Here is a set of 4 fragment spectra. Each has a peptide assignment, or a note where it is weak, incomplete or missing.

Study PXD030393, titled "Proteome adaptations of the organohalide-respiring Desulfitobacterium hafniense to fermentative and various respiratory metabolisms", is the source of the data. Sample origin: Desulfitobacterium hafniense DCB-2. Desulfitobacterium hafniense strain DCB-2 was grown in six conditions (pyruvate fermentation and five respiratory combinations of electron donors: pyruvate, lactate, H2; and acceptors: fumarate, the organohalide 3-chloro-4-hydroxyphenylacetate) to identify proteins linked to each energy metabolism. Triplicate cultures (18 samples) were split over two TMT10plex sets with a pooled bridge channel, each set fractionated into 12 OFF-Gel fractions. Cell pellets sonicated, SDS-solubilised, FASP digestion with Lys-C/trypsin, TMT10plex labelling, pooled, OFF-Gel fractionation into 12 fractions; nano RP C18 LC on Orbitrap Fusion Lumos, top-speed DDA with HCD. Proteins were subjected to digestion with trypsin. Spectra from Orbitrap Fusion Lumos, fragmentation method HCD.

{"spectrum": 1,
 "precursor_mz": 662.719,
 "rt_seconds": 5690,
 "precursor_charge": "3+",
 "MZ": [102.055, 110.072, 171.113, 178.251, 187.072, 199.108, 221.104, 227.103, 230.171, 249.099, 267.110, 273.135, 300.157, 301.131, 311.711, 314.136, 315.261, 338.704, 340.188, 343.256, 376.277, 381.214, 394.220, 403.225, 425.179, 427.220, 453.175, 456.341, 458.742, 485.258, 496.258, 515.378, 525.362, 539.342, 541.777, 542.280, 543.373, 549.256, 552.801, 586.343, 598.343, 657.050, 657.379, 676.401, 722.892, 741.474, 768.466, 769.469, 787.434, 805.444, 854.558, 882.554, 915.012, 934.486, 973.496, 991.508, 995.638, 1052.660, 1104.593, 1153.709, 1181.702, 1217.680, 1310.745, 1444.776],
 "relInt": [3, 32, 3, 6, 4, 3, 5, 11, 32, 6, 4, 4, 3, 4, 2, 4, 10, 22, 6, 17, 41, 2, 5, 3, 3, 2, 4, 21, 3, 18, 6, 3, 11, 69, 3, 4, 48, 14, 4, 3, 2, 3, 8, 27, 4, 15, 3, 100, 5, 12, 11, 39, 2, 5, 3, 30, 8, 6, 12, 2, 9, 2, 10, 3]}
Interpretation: (tmt)-ILSPQ(deam)ILGEEHYK(tmt)
How sure: 50%
Other contenders: (tmt)-ILSPQ(deam)IIGEEHYK(tmt) (50%)
Peak annotations (top candidate):
y1: 376.28
y2: 539.34
y3: 676.40
y3 2+: 338.70
y4: 805.44
y4 2+: 403.23
y5: 934.49
y6: 991.51
y6 2+: 496.26
y7: 1104.59
y7 2+: 552.80
y8: 1217.68
b1: 343.26
b2: 456.34
b3: 543.37
b5: 769.47
b6: 882.55
b7: 995.64
b8: 1052.66
b9: 1181.70
b10: 1310.75
y4-H2O: 787.43
y4-H2O 2+: 394.22
y5-H2O 2+: 458.74
y6-H2O: 973.50
b3-H2O: 525.36
a1: 315.26
a3: 515.38
a5: 741.47
a6: 854.56
a9: 1153.71
internal LG: 171.11
internal GE: 187.07
internal PQ(deam)-CO: 199.11
internal PQ(deam): 227.10
internal EH-H2O: 249.10
internal EH: 267.11
internal HY-CO: 273.14
internal LGE: 300.16
internal HY: 301.13
internal SPQ(deam): 314.14
internal PQ(deam)I: 340.19
internal LSPQ(deam): 427.22
internal GEEH: 453.18
Imm-E: 102.06
Imm-H: 110.07
whole tag: 230.17

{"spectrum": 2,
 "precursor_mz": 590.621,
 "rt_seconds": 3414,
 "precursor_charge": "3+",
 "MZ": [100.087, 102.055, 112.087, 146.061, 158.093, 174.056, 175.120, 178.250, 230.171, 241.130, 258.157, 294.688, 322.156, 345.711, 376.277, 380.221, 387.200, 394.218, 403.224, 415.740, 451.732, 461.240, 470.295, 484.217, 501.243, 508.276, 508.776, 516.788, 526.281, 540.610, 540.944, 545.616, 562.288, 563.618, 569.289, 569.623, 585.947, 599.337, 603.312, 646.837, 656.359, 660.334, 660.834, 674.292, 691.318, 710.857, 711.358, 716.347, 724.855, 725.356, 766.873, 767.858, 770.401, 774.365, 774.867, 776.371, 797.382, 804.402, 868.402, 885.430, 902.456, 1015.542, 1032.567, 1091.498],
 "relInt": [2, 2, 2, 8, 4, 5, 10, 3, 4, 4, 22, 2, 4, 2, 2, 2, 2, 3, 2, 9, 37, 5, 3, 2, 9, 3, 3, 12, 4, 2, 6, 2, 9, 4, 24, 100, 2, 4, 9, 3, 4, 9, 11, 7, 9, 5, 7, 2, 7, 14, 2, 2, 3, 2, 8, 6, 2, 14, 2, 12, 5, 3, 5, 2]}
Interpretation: (tmt)-TREGNDLW(kyn)NEM(ox)R
How sure: 90%
Mods: a TMT 6/10/11-plex tag on the N-terminus, oxidation to kynurenine on W8 and oxidation on M11 | Elemental formula: C69[13C]4H117N22[15N]O26S | Monoisotopic mass: 1768.8365 Da | Bond coverage: 7 of 11 | Source protein: ATP synthase subunit beta (atpD, B8FZ34) | Location: 186-197
Peak annotations:
y1: 175.12
y2: 322.16
y6: 868.40
b5 2+: 394.22
b6: 902.46
b6 2+: 451.73
b7: 1015.54
b7 2+: 508.28
b8 2+: 603.31
b9 2+: 660.33
b10 2+: 724.86
y1-NH3: 158.09
y2-CH4SO: 258.16
y3-CH4SO: 387.20
y4-CH4SO: 501.24
y5-CH4SO: 691.32
y6-CH4SO: 804.40
b2-NH3: 470.30
b3-NH3: 599.34
b4-NH3: 656.36
b5-NH3: 770.40
b6-NH3: 885.43
b10-NH3 2+: 716.35
precursor-CH4SO 3+: 569.29
Imm-E: 102.06
Imm-R-NH3: 112.09
whole tag: 230.17
b7 2+ 13C: 508.78
b9 2+ 13C: 660.83

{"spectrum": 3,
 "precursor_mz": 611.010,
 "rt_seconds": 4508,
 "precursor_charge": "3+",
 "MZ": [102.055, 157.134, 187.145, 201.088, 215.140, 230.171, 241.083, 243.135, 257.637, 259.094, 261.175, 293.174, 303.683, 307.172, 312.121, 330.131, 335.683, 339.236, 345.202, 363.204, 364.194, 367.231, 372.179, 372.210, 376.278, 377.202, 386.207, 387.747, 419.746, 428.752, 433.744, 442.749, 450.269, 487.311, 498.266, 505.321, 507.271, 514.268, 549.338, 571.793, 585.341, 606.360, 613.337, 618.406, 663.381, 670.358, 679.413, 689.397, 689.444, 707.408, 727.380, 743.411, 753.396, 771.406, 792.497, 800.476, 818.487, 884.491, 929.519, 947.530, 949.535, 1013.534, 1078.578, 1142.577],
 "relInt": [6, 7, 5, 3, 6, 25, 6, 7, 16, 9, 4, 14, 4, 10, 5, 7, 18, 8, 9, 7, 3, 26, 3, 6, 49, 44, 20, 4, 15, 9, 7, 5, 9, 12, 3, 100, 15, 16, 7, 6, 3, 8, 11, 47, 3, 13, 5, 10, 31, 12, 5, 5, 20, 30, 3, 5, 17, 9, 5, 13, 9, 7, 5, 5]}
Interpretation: (tmt)-HM(ox)VGTIEEAIEK(tmt)
How sure: 99%
Mods: a TMT 6/10/11-plex tag on the N-terminus, oxidation on M2 and a TMT 6/10/11-plex tag on K12 | Elemental formula: C74[13C]8H137N17[15N]2O25S | Monoisotopic mass: 1829.9963 Da | Bond coverage: 11 of 11 | Source protein: ATP synthase subunit beta (atpD, B8FZ34) | Location: 448-459
Peak annotations:
y1: 376.28
y2: 505.32
y3: 618.41
y4: 689.44
y5: 818.49
y6: 947.53
b1: 367.23
b2: 514.27
b2 2+: 257.64
b3: 613.34
b3 2+: 307.17
b4: 670.36
b4 2+: 335.68
b5: 771.41
b5 2+: 386.21
b6: 884.49
b6 2+: 442.75
b7: 1013.53
b7 2+: 507.27
b8: 1142.58
b8 2+: 571.79
y2-H2O: 487.31
y5-H2O: 800.48
y6-H2O: 929.52
b2-CH4SO: 450.27
b3-CH4SO: 549.34
b4-CH4SO: 606.36
b5-CH4SO: 707.41
b5-H2O: 753.40
b5-H2O 2+: 377.20
b6-H2O 2+: 433.74
b7-CH4SO: 949.54
b7-H2O 2+: 498.27
b8-CH4SO: 1078.58
a1: 339.24
a3: 585.34
a5: 743.41
internal TI-CO: 187.15
internal EA: 201.09
internal TI: 215.14
internal EE-H2O: 241.08
internal IE: 243.14
internal EE: 259.09
internal EEA-H2O: 312.12
internal EEA: 330.13
internal IEE: 372.18
Imm-E: 102.06
whole tag: 230.17

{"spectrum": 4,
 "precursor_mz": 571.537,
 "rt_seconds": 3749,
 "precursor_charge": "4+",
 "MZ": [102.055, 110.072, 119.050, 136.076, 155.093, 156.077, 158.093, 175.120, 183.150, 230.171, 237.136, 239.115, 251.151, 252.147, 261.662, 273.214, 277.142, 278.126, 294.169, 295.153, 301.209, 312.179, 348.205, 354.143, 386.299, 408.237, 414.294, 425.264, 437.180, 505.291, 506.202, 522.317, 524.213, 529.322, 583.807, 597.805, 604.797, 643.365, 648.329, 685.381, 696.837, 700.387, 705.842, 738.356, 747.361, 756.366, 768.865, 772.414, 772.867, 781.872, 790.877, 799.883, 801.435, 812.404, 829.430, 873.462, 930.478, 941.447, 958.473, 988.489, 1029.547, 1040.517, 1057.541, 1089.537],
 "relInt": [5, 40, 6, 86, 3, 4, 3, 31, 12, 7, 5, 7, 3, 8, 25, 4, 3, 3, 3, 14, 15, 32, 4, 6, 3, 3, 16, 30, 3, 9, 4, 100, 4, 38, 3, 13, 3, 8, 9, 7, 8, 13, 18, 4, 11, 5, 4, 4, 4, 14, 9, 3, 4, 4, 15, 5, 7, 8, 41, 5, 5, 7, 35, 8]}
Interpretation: (tmt)-AIDNGEEVHTDTSYPIHR
How sure: 99%
Mods: a TMT 6/10/11-plex tag on the N-terminus | Elemental formula: C95[13C]4H152N27[15N]O34 | Monoisotopic mass: 2282.1130 Da | Bond coverage: 17 of 17 | Source protein: ATP synthase subunit beta (atpD, B8FZ34) | Location: 97-114
Peak annotations:
y1: 175.12
y2: 312.18
y3: 425.26
y4: 522.32
y4 2+: 261.66
y5: 685.38
y6: 772.41
y7: 873.46
y8: 988.49
y9: 1089.54
b1: 301.21
b2: 414.29
b3: 529.32
b4: 643.37
b5: 700.39
b6: 829.43
b7: 958.47
b8: 1057.54
b9 2+: 597.81
b10 2+: 648.33
b11 2+: 705.84
b12 2+: 756.37
b13 2+: 799.88
y1-NH3: 158.09
y2-H2O: 294.17
y2-NH3: 295.15
y3-NH3: 408.24
y4-NH3: 505.29
y10-H2O 2+: 604.80
b6-NH3: 812.40
b7-NH3: 941.45
b8-NH3: 1040.52
b11-H2O 2+: 696.84
b12-H2O 2+: 747.36
b13-H2O 2+: 790.88
a1: 273.21
a2: 386.30
a6: 801.44
a7: 930.48
a8: 1029.55
internal VH: 237.14
internal HT: 239.12
internal IH: 251.15
internal PIH: 348.21
internal HTD: 354.14
Imm-E: 102.06
Imm-H: 110.07
Imm-Y: 136.08
whole tag: 230.17